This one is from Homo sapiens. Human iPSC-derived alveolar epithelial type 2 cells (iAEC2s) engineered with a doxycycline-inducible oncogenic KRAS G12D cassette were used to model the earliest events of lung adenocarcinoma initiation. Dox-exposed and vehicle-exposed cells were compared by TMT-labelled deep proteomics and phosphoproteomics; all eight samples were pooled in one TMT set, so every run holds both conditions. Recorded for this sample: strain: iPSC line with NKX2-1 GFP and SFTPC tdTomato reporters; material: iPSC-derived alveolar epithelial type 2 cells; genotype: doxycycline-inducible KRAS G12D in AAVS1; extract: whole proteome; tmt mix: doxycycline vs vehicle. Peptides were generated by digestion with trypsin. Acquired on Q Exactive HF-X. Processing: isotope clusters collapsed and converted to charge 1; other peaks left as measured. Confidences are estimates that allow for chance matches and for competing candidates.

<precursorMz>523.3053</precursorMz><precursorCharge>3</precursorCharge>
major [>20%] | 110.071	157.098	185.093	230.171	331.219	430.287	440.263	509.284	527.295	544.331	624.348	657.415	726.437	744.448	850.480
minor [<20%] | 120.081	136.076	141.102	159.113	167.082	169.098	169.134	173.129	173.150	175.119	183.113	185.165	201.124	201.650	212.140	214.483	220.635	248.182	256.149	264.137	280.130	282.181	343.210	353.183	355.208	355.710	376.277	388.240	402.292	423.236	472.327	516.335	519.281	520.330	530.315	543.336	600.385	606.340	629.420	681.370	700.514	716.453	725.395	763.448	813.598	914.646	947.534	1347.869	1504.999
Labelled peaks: {"y1 +R": 175.119, "y3 +AP": 343.210, "y4 +P": 440.263, "y4++": 220.635, "y5 +S": 527.295, "y6 +P": 624.348, "y7 +T": 725.395, "b1 +(+229.16)-T": 331.219, "b2 +V": 430.287, "b3 +N": 544.331, "b4 +L": 657.415, "b5 +S": 744.448, "y4-NH3": 423.236, "y5-H2O": 509.284, "y6-H2O": 606.340, "b5-H2O": 726.437, "a2": 402.292, "a3": 516.335, "a4": 629.420, "a5": 716.453, "int(PA-CO)": 141.102, "int(PS-CO)": 157.098, "int(PS-H2O)": 167.082, "int(PA)": 169.098, "int(LS-CO)": 173.129, "int(LS-H2O)": 183.113, "int(PS)": 185.093, "int(LS)": 201.124, "int(PSPA)": 353.183, "intact tag": 230.171}
Rank 1: (+229.16)-TVNLSVTPSPAPR
How sure: 0.99
Chemical formula: C66[13C]4H119N18[15N]O21; Calculated monoisotopic mass: 1566.8932 Da; Mass error: +0.5 ppm; Share of listed intensity explained: 71%; Bonds covered: 11 of 12; Species: Homo sapiens; Order not shown by the fragments: A11-P12